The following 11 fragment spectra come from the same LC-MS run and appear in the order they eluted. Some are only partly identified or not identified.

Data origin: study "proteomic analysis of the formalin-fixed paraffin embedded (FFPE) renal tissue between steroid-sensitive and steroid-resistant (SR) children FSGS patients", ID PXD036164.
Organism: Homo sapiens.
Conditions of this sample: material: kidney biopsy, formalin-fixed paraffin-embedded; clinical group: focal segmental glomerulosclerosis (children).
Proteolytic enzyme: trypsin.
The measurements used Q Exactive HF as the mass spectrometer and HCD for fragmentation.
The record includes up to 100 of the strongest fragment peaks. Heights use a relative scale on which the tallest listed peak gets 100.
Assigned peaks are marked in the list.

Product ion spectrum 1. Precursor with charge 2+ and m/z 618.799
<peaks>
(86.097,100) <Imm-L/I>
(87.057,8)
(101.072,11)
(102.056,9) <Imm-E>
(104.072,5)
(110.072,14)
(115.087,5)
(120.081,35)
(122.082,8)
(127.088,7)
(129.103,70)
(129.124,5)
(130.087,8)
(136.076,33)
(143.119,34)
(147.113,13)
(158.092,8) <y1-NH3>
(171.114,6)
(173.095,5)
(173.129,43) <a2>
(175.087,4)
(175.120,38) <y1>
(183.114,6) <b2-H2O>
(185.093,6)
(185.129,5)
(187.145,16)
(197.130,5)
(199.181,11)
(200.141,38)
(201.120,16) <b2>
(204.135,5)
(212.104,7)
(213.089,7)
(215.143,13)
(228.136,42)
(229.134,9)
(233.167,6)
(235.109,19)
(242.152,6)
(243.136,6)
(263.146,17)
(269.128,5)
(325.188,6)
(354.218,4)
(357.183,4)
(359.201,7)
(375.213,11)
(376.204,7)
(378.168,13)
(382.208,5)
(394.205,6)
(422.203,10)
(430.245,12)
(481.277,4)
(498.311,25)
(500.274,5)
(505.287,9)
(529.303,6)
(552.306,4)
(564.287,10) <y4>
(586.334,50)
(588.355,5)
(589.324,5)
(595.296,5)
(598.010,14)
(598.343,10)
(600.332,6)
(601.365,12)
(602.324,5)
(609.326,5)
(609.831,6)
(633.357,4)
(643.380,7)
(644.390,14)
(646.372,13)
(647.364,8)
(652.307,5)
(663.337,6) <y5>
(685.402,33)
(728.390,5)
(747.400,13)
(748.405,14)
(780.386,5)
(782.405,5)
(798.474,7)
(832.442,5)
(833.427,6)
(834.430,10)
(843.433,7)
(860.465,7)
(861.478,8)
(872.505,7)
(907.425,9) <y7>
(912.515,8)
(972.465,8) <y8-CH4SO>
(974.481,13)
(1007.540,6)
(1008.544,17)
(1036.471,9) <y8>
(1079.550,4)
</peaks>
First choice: SLEDQ[+0.9840]VEM[+15.9949]LR
Reliability: 0.35
Not ruled out: n/a

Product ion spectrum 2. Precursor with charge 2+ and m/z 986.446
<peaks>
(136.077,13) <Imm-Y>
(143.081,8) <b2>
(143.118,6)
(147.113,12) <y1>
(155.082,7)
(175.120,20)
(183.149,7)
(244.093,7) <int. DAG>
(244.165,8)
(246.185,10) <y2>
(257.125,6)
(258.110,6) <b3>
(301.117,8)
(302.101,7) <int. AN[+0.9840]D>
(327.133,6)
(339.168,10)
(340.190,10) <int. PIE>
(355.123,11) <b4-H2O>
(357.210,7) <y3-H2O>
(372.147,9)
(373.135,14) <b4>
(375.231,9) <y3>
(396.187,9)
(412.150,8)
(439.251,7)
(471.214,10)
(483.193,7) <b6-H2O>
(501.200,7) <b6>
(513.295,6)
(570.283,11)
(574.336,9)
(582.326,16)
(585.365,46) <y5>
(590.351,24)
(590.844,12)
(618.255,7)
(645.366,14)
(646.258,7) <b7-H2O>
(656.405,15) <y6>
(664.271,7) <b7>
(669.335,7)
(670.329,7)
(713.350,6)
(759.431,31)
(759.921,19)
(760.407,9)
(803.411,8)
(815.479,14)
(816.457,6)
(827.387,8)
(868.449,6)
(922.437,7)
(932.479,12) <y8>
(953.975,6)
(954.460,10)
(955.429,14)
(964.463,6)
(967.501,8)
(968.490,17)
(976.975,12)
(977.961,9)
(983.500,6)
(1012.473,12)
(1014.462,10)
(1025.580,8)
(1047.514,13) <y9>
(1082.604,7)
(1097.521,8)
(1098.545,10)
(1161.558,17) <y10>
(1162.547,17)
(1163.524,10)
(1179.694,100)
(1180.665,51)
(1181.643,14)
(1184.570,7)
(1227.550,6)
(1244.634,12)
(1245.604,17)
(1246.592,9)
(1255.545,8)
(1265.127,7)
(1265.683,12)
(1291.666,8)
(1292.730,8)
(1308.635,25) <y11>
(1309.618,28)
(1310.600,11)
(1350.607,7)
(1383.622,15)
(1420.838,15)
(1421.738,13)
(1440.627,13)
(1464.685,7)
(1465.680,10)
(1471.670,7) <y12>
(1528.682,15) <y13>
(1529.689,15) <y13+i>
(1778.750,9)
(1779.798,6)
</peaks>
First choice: AAN[+0.9840]DAGYFNDEM[+15.9949]APIEVK
Reliability: 0.90
Not ruled out: n/a
Matched intensity: 25%
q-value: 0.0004
Protein's organism: Homo sapiens

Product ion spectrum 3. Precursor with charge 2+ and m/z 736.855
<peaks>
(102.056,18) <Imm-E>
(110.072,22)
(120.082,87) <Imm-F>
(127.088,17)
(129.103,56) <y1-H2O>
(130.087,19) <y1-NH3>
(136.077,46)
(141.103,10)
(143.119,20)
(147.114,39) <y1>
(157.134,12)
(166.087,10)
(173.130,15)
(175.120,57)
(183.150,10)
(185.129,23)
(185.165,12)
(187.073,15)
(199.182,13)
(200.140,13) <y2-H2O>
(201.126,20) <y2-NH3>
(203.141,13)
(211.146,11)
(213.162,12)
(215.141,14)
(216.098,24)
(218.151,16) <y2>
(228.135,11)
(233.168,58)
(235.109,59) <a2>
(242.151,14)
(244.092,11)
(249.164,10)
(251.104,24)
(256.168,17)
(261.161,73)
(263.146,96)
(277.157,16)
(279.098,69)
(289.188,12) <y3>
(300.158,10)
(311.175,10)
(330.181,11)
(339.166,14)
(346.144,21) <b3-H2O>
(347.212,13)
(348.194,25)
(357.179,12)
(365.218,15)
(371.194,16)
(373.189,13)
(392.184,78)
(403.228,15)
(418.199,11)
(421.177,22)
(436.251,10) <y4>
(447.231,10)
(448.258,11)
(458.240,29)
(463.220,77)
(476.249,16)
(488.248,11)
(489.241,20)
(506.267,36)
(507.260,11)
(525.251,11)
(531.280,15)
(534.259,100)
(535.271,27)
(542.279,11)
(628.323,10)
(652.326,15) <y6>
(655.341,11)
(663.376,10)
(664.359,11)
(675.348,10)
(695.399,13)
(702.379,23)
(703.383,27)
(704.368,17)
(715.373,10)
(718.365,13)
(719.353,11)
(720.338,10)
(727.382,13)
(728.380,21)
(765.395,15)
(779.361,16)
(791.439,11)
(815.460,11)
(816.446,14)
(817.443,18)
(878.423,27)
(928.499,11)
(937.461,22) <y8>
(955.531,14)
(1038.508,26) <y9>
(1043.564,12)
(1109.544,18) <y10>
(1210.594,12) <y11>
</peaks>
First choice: DFTATD[+57.0215]LSEFAAK
Reliability: 0.70
Not ruled out: n/a

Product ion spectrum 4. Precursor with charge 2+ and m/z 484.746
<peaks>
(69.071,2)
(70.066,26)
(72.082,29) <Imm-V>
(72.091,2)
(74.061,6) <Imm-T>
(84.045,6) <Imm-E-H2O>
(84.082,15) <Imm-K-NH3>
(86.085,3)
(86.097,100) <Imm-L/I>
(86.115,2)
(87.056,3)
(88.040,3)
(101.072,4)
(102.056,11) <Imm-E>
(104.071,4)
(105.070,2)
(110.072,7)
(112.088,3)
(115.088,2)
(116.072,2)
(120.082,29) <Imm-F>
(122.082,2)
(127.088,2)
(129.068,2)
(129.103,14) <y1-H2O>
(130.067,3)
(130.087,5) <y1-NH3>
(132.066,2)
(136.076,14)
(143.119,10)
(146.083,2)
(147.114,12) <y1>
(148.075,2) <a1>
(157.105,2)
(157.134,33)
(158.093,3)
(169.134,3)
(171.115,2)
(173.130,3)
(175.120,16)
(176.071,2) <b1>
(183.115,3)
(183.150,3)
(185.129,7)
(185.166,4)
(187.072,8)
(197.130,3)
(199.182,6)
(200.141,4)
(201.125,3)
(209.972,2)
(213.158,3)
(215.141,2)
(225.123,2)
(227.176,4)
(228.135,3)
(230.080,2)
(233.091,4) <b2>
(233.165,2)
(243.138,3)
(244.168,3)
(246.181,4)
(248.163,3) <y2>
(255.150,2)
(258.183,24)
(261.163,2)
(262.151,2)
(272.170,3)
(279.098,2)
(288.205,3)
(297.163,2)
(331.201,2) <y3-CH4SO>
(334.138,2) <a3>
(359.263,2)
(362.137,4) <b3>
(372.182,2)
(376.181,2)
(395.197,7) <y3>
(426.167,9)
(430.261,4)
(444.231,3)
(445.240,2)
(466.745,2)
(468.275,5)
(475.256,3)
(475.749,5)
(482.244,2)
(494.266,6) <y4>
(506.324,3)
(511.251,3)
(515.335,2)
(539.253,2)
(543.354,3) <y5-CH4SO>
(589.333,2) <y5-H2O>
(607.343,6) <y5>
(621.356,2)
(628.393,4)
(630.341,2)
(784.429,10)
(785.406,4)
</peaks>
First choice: [+27.9949]-FGELVM[+15.9949]TK
Reliability: 0.75
Not ruled out: n/a

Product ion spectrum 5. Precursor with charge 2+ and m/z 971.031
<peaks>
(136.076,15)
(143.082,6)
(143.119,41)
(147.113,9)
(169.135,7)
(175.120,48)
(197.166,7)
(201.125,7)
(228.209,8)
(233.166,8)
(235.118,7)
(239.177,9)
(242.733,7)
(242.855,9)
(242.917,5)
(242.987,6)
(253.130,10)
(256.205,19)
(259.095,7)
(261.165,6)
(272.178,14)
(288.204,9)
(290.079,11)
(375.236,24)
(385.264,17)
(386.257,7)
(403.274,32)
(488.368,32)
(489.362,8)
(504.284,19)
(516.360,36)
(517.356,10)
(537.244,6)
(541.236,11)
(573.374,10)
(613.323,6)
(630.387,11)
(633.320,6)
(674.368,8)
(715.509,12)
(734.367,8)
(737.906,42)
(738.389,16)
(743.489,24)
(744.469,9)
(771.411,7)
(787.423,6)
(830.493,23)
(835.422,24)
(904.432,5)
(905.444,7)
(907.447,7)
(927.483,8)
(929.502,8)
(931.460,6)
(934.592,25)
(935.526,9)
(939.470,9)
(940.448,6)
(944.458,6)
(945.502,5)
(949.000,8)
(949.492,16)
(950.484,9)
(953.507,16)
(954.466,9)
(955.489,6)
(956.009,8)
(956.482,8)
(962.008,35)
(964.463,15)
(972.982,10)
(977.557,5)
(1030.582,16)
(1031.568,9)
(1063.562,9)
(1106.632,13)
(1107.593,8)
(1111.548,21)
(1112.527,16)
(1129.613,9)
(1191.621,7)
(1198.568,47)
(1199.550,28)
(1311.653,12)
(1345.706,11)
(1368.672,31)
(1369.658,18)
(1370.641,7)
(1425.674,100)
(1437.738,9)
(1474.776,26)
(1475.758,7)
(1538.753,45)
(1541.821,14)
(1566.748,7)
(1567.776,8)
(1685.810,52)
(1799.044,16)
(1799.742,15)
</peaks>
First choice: unidentified

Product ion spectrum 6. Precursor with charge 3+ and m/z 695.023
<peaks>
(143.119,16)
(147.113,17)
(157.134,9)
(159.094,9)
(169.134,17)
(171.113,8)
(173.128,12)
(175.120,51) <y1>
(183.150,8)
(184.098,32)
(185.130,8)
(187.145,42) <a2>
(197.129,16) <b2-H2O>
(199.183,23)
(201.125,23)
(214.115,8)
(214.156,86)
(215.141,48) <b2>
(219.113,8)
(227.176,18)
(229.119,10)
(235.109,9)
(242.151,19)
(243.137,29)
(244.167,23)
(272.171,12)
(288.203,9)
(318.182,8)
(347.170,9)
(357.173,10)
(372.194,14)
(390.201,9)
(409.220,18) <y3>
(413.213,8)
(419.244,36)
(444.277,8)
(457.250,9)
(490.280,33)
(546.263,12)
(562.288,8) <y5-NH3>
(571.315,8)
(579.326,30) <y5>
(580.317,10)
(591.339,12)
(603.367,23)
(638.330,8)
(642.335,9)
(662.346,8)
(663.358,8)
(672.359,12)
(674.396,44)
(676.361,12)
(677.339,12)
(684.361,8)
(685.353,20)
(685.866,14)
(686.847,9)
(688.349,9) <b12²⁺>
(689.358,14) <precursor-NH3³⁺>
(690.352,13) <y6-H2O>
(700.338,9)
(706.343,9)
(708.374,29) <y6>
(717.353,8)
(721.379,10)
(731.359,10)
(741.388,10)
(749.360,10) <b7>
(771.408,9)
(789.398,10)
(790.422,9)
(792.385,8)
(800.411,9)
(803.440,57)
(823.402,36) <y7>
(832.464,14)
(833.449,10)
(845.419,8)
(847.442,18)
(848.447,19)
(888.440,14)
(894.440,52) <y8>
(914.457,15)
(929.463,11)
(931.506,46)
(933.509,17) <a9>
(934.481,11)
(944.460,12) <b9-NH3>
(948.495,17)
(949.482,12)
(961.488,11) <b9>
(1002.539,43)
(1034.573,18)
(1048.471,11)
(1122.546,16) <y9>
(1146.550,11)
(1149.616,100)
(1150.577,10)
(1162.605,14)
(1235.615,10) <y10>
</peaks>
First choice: TIAQDYGVLK[+100.0160]ADEGISFR
Reliability: 0.90
Not ruled out: n/a
Matched intensity: 25%
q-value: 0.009
Protein's organism: Homo sapiens

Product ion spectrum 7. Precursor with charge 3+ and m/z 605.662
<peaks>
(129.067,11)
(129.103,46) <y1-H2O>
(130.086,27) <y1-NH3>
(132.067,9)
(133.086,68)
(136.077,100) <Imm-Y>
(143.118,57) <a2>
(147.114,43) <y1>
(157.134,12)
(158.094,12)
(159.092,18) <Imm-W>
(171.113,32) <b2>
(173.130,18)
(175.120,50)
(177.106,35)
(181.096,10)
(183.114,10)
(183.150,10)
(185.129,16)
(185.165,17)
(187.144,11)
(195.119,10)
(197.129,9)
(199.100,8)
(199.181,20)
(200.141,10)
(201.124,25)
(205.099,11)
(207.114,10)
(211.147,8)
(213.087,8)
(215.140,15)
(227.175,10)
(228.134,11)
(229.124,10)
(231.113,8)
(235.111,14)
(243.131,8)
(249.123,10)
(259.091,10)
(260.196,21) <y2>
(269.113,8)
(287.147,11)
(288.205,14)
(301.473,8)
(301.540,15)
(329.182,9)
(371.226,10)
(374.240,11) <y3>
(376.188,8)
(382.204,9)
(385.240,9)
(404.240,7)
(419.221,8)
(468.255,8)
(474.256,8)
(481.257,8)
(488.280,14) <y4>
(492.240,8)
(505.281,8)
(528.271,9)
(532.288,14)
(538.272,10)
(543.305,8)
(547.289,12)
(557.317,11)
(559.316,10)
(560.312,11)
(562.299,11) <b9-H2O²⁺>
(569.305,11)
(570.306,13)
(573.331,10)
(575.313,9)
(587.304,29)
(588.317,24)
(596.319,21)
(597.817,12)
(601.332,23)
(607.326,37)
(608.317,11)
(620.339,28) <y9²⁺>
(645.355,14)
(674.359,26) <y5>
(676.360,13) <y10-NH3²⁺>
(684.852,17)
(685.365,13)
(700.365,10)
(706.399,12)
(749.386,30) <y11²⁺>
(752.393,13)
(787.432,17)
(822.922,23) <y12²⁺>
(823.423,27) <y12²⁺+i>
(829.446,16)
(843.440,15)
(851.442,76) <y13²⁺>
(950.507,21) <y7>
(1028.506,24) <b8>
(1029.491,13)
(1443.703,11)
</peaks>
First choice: LGFEEFK[+14.0157]YLWNNIK
Reliability: 0.75
Not ruled out: LGFE[+14.0157]EFKYLWNNIK (prob. 0.05); LGFEE[+14.0157]FKYLWNNIK (prob. 0.05)
The doubt is over which residue is modified.

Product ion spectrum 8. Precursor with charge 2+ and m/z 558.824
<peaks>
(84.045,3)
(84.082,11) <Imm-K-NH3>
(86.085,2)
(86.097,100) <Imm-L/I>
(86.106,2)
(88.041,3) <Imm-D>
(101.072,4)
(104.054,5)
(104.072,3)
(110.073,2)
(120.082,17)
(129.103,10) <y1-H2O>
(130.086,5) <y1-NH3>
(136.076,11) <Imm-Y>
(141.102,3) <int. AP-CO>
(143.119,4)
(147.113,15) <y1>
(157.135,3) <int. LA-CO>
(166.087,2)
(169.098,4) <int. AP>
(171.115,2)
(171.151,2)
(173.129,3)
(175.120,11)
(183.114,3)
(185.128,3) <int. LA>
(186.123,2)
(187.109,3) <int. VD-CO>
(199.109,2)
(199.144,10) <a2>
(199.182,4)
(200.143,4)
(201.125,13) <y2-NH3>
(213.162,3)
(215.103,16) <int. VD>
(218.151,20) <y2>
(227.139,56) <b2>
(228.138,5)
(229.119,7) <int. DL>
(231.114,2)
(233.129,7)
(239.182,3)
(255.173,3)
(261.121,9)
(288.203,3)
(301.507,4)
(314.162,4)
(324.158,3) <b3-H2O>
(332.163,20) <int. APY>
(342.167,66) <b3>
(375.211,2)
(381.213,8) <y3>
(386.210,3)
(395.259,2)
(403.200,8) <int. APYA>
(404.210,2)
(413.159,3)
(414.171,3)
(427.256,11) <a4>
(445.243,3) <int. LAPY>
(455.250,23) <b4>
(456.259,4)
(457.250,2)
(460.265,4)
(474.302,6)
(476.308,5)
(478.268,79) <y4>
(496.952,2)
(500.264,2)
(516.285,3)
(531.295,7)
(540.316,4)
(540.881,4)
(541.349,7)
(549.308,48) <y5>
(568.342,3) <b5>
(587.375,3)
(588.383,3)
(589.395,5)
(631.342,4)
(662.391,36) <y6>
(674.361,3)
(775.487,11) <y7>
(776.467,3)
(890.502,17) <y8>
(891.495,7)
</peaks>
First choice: [+27.9949]-VVDLLAPYAK
Reliability: 0.90
Not ruled out: n/a
Matched intensity: 75%
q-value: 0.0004
Protein's organism: Homo sapiens

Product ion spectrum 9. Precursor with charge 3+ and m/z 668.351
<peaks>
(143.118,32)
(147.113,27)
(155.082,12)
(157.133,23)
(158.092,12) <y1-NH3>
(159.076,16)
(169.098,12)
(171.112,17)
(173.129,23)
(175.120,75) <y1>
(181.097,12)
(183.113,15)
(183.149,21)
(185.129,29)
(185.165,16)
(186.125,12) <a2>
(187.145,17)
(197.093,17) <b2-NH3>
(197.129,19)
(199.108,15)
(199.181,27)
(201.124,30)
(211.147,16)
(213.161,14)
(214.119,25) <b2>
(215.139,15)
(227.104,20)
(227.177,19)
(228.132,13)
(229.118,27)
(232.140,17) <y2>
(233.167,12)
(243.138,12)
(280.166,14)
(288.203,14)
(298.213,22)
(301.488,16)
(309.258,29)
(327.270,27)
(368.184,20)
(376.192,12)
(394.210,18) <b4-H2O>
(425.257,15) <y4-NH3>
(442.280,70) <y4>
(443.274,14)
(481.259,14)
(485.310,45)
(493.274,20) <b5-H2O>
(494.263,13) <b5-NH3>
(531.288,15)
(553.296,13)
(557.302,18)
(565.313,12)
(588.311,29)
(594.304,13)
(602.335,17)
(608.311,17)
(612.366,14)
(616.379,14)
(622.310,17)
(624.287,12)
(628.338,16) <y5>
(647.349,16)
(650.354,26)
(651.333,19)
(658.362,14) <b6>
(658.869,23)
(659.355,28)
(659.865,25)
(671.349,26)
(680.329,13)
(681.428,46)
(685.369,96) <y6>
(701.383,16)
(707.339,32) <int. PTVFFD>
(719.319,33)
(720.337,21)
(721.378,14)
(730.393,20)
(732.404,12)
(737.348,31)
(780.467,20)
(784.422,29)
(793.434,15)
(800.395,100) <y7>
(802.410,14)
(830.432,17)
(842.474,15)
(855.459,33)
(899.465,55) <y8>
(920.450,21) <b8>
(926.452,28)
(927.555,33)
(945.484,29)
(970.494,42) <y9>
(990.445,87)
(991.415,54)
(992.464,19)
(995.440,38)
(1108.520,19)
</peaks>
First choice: VNPTVFFDIAVDGE[+57.0215]PLGR
Reliability: 0.75
Not ruled out: n/a

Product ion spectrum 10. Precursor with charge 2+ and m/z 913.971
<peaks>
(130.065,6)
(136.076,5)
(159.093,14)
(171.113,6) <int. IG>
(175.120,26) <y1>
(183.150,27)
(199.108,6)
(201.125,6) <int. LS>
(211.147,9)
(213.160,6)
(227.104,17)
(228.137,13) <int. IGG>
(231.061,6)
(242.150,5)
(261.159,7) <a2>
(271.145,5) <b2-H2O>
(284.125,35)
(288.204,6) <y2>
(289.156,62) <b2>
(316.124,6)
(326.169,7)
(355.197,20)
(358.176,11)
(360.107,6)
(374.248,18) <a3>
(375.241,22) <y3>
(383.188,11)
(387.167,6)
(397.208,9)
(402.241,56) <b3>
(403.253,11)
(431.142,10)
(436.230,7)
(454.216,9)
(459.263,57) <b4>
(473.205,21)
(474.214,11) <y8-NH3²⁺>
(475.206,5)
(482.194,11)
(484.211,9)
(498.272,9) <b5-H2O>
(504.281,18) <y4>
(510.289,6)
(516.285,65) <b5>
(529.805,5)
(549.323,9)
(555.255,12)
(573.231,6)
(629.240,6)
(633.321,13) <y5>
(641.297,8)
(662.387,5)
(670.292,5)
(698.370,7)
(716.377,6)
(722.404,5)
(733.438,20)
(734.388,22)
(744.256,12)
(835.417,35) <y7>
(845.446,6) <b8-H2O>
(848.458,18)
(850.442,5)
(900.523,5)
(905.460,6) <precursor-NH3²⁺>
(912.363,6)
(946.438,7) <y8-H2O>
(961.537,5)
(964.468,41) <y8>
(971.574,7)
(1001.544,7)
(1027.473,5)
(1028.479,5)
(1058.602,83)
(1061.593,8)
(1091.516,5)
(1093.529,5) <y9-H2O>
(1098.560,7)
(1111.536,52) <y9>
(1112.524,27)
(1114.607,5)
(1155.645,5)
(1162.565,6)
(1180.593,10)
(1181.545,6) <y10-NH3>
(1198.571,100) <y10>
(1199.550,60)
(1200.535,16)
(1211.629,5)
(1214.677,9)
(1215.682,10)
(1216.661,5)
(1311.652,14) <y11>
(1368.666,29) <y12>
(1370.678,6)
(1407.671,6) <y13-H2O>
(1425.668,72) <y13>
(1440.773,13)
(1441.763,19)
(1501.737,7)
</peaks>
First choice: [+27.9949]-LFIGGLSFETTEESLR
Reliability: 0.90
Not ruled out: n/a
Matched intensity: 49%
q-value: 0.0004
Protein's organism: Homo sapiens

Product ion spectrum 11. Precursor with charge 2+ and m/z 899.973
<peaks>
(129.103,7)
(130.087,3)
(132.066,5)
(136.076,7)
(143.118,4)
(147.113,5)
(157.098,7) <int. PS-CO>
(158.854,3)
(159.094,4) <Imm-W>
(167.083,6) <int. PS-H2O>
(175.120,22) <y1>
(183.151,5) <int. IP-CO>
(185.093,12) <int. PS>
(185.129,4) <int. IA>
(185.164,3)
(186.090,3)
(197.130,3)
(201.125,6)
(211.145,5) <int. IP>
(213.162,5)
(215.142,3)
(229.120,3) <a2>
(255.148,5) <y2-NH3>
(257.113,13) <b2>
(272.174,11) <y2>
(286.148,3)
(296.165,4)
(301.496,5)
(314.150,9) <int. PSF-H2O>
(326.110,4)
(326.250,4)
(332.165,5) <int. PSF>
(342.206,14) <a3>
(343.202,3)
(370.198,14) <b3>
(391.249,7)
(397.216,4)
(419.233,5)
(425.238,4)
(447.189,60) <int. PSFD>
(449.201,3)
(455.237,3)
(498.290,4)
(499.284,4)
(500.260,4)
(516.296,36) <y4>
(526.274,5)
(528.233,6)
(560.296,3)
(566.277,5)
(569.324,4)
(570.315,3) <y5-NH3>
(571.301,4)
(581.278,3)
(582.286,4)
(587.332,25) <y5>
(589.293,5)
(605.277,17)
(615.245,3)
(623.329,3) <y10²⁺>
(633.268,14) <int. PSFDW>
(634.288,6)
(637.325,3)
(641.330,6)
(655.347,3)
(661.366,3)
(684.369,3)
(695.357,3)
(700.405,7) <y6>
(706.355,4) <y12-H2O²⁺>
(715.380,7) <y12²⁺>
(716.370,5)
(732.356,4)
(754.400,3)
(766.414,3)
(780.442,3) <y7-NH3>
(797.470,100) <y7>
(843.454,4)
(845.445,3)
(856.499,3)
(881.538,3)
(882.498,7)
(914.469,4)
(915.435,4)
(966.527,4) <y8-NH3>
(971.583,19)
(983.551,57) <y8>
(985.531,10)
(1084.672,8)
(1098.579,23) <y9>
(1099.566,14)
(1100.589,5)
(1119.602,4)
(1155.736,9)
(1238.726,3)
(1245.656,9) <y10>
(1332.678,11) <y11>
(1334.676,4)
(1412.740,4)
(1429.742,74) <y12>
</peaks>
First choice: [+27.9949]-IDIPSFDWPIAPFPR
Reliability: 0.85
Not ruled out: n/a
Matched intensity: 64%
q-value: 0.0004
Protein's organism: Homo sapiens